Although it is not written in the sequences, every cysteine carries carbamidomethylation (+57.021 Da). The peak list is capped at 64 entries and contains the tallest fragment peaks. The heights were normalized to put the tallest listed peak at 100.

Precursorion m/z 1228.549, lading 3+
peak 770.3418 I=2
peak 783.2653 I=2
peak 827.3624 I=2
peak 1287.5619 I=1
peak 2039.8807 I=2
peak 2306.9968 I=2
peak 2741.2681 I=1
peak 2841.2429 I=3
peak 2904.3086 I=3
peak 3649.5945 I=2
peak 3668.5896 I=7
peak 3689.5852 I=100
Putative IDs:
- GSQGSQGPAGP[Oxidation]P[Oxidation]GPP[Oxidation]GPP[Oxidation]GPP[Oxidation]GVSGGGYDFGFEGDFYR (very low)
Observed mass: 3682.625 Da
Fragment annotation: 827.3624 -> b10 | 770.3418 -> b9 | 2039.8807 -> y19 | 2306.9968 -> y22 | 1287.5619 -> y25^2

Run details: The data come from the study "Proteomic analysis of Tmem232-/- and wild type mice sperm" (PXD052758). Biological source: Mus musculus. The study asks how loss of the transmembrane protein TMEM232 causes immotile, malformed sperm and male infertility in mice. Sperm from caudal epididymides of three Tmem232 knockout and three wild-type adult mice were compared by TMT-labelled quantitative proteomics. The sample: material: sperm from caudal epididymis; time: 8 weeks old; multiplexed genotypes: Tmem232 knockout and wild type. Protein cleavage by trypsin. Run on timsTOF Pro. Charge deconvolution was applied to those fragments whose charge was readable.